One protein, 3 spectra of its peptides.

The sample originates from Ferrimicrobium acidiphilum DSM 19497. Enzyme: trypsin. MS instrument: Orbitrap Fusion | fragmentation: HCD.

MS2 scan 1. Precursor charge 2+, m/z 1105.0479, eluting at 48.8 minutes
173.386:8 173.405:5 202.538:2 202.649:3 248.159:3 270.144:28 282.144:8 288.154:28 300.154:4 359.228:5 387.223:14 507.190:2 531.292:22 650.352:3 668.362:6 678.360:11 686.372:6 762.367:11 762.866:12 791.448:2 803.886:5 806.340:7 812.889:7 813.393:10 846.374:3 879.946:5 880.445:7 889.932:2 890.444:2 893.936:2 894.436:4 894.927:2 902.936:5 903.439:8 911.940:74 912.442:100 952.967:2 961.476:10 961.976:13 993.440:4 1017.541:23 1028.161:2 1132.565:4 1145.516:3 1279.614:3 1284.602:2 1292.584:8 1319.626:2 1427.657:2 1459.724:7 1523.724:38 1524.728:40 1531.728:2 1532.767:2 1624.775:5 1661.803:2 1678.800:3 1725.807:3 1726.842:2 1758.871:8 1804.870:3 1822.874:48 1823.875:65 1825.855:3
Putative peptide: SSIVPTTPFM(ox)DPEIFPWTK (0.99)
Annotated peaks:
248.159: y(2) +TK
531.292: y(4) +PW
678.360: y(5) +F
791.448: y(6) +I
1017.541: y(8) +PE
1132.565: y(9) +D
1279.614: y(10) +M(ox)
1523.724: y(12) +PF
762.367: y(12)^2
1624.775: y(13) +T
812.889: y(13)^2
1725.807: y(14) +T
1822.874: y(15) +P
911.940: y(15)^2
961.476: y(16)^2 +V
288.154: b(3) +SSI
387.223: b(4) +V
686.372: b(7) +PTT
1531.728: b(14)
1678.800: b(15) +F
1459.724: y(12)-64
803.886: y(13)-18^2
1758.871: y(15)-64
1804.870: y(15)-18
879.946: y(15)-64^2
902.936: y(15)-18^2
952.967: y(16)-17^2
270.144: b(3)-18
668.362: b(7)-18
359.228: a(4)
282.144: int. PTT-18
300.154: int. PTT
507.190: int. PFM(ox)D
762.866: y(12)^2 isotope
813.393: y(13)^2 isotope
880.445: y(15)-64^2 isotope
903.439: y(15)-18^2 isotope
912.442: y(15)^2 isotope
961.976: y(16)^2 isotope
1524.728: y(12) isotope
1823.875: y(15) isotope

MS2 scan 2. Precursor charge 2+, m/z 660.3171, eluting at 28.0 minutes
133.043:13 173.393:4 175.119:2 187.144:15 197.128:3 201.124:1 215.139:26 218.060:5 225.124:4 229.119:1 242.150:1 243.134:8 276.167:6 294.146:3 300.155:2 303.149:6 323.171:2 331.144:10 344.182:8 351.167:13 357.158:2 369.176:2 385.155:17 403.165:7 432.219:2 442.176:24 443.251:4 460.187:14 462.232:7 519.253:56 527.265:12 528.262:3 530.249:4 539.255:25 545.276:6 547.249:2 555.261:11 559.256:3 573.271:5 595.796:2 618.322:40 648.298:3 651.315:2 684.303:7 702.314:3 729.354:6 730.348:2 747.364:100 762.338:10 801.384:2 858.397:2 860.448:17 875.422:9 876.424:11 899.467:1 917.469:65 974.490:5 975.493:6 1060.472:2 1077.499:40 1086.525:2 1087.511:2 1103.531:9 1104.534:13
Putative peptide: ELC(cam)GIEVGGETR (0.99)
Annotated peaks:
175.119: y(1) +R
276.167: y(2) +T
462.232: y(4) +GE
519.253: y(5) +G
618.322: y(6) +V
747.364: y(7) +E
860.448: y(8) +I
917.469: y(9) +G
1077.499: y(10) +C(cam)
539.255: y(10)^2
595.796: y(11)^2 +L
243.134: b(2) +EL
403.165: b(3) +C(cam)
460.187: b(4) +G
573.271: b(5) +I
702.314: b(6) +E
801.384: b(7) +V
858.397: b(8) +G
729.354: y(7)-18
899.467: y(9)-18
1060.472: y(10)-17
530.249: y(10)-18^2
225.124: b(2)-18
385.155: b(3)-18
442.176: b(4)-18
555.261: b(5)-18
684.303: b(6)-18
215.139: a(2)
545.276: a(5)
651.315: parent-18^2
201.124: int. EV-28
218.060: int. C(cam)G
229.119: int. EV
300.155: int. GIE
331.144: int. LC(cam)G
133.043: imm. C(cam)
Probably co-isolated: TIEVLNTDAEGR (2+, m/z 659.34): b(3) 344.182, y(4) 432.219, b(4) 443.251, y(5) 547.249, y(6) 648.298, y(7) 762.338, y(8) 875.422, y(9) 974.490, y(10) 1103.531

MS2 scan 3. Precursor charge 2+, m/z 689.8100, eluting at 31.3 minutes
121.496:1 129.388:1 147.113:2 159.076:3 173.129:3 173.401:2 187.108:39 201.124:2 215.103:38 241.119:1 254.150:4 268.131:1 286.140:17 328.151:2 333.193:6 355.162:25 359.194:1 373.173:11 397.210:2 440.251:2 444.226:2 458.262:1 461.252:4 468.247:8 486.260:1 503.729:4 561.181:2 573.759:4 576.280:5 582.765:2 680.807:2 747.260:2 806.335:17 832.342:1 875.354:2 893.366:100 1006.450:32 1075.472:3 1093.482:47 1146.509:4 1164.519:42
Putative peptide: DVASISDDDQWK (0.99)
Annotated peaks:
147.113: y(1) +K
333.193: y(2) +W
461.252: y(3) +Q
576.280: y(4) +D
806.335: y(6) +DD
893.366: y(7) +S
1006.450: y(8) +I
503.729: y(8)^2
1093.482: y(9) +S
1164.519: y(10) +A
582.765: y(10)^2
215.103: b(2) +DV
286.140: b(3) +A
373.173: b(4) +S
486.260: b(5) +I
444.226: y(3)-17
875.354: y(7)-18
1075.472: y(9)-18
1146.509: y(10)-18
573.759: y(10)-18^2
268.131: b(3)-18
355.162: b(4)-18
468.247: b(5)-18
187.108: a(2)
458.262: a(5)
680.807: parent-18^2
159.076: int. AS
173.129: int. SI-28
201.124: int. SI
359.194: int. ASIS

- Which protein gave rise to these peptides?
  Aspartyl/asparaginyl beta-hydroxylase (FEAC_21390, A0A0D8FS92).

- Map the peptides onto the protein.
  SSIVPTTPFMDPEIFPWTK (52-70), DVASISDDDQWK (102-113), ELCGIEVGGETR (182-193).

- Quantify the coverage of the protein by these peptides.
  They cover 16% of the protein, 43 of its 271 residues.